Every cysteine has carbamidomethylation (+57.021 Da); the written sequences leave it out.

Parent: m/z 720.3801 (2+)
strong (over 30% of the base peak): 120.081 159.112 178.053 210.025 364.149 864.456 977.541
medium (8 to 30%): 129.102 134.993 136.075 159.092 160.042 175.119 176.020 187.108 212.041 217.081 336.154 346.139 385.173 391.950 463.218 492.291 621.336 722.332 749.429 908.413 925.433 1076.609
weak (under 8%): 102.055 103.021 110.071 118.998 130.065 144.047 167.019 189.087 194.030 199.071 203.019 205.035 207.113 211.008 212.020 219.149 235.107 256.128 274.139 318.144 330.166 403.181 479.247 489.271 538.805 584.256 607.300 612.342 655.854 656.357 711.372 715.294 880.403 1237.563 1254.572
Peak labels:
102.055	a1
120.081	F immonium
175.119	y1
189.087	a2
199.071	b2-18
207.113	internal SF-28
217.081	b2
235.107	internal SF
336.154	a3
346.139	b3-18
364.149	b3
463.218	b4
489.271	y8^2+
492.291	y4
538.805	y9^2+
612.342	y10^2+
621.336	y5
655.854	y11^2+
656.357	y11^2+ isotope
711.372	precursor-18^2+
749.429	y6
864.456	y7
977.541	y8
1076.609	y9
First choice: (ac)-SSFVLDKEAFVR
Conf.: almost certain
Next best: nothing close
Formula: C66H102N16O20; Calculated monoisotopic mass: 1438.7456 Da; Intensity explained: 44%; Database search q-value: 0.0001; From protein: FACT complex subunit spt16 (dre4, Q8IRG6); Position in protein: 2-13; Residues the ladder does not order: A9-V11

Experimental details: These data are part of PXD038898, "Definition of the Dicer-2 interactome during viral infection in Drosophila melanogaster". Sample origin: Drosophila melanogaster. The study maps in vivo protein partners of Dicer-2 in adult fruit flies by anti-GFP immunoprecipitation and mass spectrometry. Dicer-2 null flies complemented with wild-type, helicase-mutant or RNase III-mutant GFP::Dicer-2 were compared with control lines (wild-type and GFP-expressing) after mock (TRIS) or Drosophila C virus injection, in triplicate. Recorded for this sample: material: whole adult flies; extract: anti-GFP immunoprecipitate. Proteins were subjected to digestion with trypsin. MS used: Q Exactive.